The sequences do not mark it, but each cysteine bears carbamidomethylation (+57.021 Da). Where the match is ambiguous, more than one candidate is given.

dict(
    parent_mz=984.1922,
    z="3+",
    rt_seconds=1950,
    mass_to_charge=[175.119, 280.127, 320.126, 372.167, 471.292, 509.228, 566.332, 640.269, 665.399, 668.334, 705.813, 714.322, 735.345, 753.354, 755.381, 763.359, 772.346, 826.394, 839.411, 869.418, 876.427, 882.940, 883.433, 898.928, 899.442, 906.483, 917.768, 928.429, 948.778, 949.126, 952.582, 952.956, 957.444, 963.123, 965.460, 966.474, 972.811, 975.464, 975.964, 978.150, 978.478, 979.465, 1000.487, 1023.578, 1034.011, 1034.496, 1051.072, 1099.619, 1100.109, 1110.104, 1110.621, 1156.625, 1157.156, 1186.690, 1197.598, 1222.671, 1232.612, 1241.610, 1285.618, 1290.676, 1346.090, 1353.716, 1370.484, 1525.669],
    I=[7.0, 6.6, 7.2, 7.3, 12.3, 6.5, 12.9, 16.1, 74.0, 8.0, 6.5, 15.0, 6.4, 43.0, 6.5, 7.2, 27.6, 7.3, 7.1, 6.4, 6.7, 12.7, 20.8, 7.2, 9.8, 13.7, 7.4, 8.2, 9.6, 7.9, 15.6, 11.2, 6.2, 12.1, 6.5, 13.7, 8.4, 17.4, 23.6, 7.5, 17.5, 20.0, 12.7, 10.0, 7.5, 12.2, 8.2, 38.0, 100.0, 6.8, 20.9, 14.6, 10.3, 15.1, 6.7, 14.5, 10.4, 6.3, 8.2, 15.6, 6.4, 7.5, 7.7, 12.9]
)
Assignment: FSHHMIPGPPGPHTTGIPHPAIVTPQVK
Estimated probability: 90%
Monoisotopic mass: 2949.5436 Da
Precursor error: +3.8 ppm
Measured neutral mass: 2949.555 Da
Peaks accounted for: y4 = 471.292, y9 = 952.582, y11 = 1186.690, y21^2 = 1051.072, y22^2 = 1099.619, b3 = 372.167, b4 = 509.228, b5 = 640.269, b6 = 753.354, b16^2 = 826.394, b17^2 = 882.940, b6-H2O = 735.345

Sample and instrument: Fragment ions were generated by HCD. Material: synthetic peptides.